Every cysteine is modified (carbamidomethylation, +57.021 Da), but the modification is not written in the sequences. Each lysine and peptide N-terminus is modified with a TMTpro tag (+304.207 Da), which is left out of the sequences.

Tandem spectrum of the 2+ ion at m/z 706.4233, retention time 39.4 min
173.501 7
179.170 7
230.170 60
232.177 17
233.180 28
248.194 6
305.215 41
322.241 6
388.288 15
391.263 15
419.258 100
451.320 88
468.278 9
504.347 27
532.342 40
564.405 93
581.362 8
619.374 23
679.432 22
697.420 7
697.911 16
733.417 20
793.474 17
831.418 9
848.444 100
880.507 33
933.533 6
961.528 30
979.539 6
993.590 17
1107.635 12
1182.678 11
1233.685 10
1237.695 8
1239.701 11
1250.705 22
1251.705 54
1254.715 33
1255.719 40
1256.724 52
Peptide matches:
1. NLSNDLK (99%)
Theoretical neutral mass: 1410.8328 Da; Explained intensity: 63%; Protein: Quinone oxidoreductase (Cryz, Q6AYT0); Measured neutral mass: 1410.832 Da; Residues whose order the peaks leave open: none
Fragment assignments: {"y(1)": 451.32, "y(2)": 564.41, "y(3)": 679.43, "y(4)": 793.47, "y(5)": 880.51, "y(6)": 993.59, "b(1)": 419.26, "b(2)": 532.34, "b(3)": 619.37, "b(4)": 733.42, "b(5)": 848.44, "b(6)": 961.53, "b(5)-NH3": 831.42, "a(1)": 391.26, "a(2)": 504.35, "a(6)": 933.53, "precursor-H2O(2+)": 697.42, "precursor-NH3(2+)": 697.91, "intact tag": 305.22}

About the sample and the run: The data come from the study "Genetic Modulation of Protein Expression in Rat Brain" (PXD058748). The origin of the sample is Rattus norvegicus. Recorded for this sample: material: whole brain. The proteins were cleaved with trypsin. Acquired on Orbitrap Fusion with HCD.